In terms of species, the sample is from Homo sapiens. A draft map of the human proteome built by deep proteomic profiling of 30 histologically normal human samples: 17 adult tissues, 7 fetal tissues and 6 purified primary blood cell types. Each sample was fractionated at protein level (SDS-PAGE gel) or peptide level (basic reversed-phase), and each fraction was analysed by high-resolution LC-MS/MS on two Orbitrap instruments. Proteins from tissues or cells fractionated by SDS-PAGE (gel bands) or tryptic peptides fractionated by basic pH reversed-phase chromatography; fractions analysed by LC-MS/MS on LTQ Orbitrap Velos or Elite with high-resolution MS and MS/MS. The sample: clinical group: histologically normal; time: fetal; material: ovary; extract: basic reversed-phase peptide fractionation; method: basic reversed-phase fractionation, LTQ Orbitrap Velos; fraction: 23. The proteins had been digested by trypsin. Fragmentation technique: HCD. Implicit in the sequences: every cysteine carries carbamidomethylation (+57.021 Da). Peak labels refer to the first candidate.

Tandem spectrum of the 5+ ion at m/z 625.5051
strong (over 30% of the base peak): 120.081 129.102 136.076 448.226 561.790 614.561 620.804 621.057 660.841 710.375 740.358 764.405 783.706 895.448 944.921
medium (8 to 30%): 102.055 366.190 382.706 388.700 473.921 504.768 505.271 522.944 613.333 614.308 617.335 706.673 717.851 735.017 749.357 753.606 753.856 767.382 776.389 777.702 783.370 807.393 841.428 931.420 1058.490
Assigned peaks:
- 102.06: imm E
- 120.08: imm F
- 136.08: imm Y
- 382.71: y6²⁺
- 388.70: b6²⁺
- 448.23: y7²⁺
- 504.77: y8²⁺
- 505.27: y8²⁺ iso1
- 561.79: y9²⁺
- 613.33: b5
- 617.34: y5
- 706.67: y17³⁺
- 740.36: y18³⁺
- 764.41: y6
- 776.39: b6
- 783.37: y19³⁺
- 783.71: y19³⁺ iso1
- 807.39: b13²⁺
- 895.45: y7
- 944.92: b15²⁺
- 1058.49: b17²⁺
Interpretation: LKNQEYETLDHLECDLNLMFENAKR
Match probability: 0.90
PTMs: only the fixed ones; Theoretical neutral mass: 3122.4801 Da; Mass error: +2.9 ppm; Explained intensity: 51%; Organism: Homo sapiens